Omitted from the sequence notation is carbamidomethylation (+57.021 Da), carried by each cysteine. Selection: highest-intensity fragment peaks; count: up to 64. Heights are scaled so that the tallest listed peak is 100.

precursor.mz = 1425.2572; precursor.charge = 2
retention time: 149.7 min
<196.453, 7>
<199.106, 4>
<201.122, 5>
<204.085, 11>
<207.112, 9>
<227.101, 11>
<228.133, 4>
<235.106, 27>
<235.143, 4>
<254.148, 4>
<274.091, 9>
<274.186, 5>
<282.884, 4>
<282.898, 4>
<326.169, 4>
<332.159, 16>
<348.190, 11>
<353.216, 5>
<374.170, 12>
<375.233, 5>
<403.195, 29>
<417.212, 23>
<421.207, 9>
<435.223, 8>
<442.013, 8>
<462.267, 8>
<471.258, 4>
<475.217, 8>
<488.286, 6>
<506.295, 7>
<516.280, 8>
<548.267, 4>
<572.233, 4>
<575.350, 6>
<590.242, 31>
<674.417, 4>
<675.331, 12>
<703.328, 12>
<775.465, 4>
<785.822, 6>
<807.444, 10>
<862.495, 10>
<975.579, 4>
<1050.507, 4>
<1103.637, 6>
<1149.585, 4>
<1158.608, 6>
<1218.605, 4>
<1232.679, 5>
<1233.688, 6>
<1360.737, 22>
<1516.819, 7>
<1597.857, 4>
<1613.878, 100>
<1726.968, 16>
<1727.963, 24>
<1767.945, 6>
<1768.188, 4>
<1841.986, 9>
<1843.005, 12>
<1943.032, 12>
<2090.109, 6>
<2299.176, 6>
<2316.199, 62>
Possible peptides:
  YALSVPEFTDLPGVQEQLSTVLSTVR [very high]
PTMs: none
Chemical formula: C128H205N31O42
Mass error: +4.9 ppm
Cleavages seen: 21 of 25
Observed mass: 2848.500 Da
Order not shown by the fragments: Y1-A2, P6-E7, G13-V14, V25-R26
Peaks accounted for:
199.106 → internal PE-CO
201.122 → internal LS
207.112 → a_2
227.101 → internal PE
228.133 → internal VQ
235.106 → b_2
254.148 → internal PGV
274.186 → y_2
326.169 → internal VPE
348.190 → b_3
374.170 → internal PEF
375.233 → y_3
417.212 → b_4-H2O
435.223 → b_4
462.267 → y_4
475.217 → internal PEFT
516.280 → b_5-H2O
575.350 → y_5
590.242 → internal PEFTD
674.417 → y_6
703.328 → internal PEFTDL
775.465 → y_7
807.444 → y_15++
862.495 → y_8
975.579 → y_9
1103.637 → y_10
1149.585 → y_21-H2O++
1158.608 → y_21++
1218.605 → b_11-H2O
1232.679 → y_11
1233.688 → y_11 iso1
1360.737 → y_12
1516.819 → y_14
1613.878 → y_15
1726.968 → y_16
1727.963 → y_16 iso1
1841.986 → y_17
1943.032 → y_18
2090.109 → y_19
2299.176 → y_21-NH3
2316.199 → y_21

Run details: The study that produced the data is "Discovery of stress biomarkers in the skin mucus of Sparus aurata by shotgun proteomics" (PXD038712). The sample comes from Sparus aurata. Sample details: material: skin mucus; treatment: hypoxia. The peptides come from proteins digested with trypsin. The peptides were measured on Q Exactive.